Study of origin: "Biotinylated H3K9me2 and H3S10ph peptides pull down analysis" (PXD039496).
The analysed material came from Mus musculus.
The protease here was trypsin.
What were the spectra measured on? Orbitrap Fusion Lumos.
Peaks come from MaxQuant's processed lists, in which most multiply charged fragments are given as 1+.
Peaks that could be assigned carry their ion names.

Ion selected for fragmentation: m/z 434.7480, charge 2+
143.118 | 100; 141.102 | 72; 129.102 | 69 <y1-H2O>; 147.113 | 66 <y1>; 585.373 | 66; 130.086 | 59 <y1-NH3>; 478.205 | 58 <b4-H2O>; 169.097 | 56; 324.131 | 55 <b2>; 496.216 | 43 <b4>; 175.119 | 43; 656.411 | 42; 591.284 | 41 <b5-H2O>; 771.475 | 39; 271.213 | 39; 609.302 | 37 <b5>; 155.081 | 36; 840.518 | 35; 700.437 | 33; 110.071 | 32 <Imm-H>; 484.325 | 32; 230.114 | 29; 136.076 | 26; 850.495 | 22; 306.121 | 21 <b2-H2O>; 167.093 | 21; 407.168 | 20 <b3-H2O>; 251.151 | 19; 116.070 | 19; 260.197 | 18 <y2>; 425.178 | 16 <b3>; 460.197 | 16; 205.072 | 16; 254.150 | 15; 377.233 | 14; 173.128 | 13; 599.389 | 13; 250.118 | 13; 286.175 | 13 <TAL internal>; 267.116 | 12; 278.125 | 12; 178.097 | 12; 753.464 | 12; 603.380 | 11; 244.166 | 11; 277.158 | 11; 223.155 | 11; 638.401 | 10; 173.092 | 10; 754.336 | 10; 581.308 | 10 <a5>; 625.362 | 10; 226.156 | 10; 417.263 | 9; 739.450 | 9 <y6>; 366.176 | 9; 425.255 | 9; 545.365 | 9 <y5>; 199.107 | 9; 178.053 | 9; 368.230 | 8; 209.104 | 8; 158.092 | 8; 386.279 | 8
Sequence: EH[Carbamidomethyl]TALLK, probability 80% or [Carbamidomethyl]-EHTALLK, probability 5%